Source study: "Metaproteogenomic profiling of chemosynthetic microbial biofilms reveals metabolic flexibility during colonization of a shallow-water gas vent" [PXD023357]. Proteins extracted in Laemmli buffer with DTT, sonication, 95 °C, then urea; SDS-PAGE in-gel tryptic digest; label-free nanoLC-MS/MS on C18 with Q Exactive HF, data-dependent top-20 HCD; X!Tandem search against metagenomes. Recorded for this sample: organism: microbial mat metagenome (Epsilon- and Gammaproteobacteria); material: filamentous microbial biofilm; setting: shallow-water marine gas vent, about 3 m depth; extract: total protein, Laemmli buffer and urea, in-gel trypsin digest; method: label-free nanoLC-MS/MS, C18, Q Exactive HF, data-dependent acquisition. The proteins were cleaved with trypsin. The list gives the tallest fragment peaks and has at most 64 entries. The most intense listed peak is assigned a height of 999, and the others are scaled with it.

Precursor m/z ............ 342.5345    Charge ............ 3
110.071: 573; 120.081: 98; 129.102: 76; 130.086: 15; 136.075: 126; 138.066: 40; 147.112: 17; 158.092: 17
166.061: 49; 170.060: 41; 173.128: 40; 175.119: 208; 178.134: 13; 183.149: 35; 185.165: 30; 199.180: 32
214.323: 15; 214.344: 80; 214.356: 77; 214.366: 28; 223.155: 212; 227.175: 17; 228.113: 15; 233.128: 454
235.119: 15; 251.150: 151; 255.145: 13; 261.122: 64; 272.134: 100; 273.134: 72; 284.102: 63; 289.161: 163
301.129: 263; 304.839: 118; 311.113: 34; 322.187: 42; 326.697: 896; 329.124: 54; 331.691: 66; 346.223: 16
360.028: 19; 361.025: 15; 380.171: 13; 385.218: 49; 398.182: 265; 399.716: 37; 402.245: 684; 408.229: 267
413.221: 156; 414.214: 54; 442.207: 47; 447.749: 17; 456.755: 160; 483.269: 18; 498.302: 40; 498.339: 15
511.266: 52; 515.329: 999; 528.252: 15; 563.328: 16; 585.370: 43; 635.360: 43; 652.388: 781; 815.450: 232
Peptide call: LPYHIINR, probability 0.99
PTMs: none; Mass error: -0.1 ppm; Bonds covered: 7 of 7; Measured neutral mass: 1024.582 Da
Peak labels: imm H (110.071), imm Y (136.075), y1-NH3+ (158.092), y1+ (175.119), a2+ (183.149), int II-CO (199.180), int HI-CO (223.155), int II (227.175), int PY-CO (233.128), int HI (251.150), int PY (261.122), y2-NH3+ (272.134), int YH-CO (273.134), y2+ (289.161), int YH (301.129), y7+++ (304.839), y5++ (326.697), y3-NH3+ (385.218), int PYH (398.182), y6-NH3++ (399.716), y3+ (402.245), y6++ (408.229), int YHI (414.214), y7++ (456.755), a4+ (483.269), y4-NH3+ (498.302), b4+ (511.266), y4+ (515.329), y5-NH3+ (635.360), y5+ (652.388), y6+ (815.450)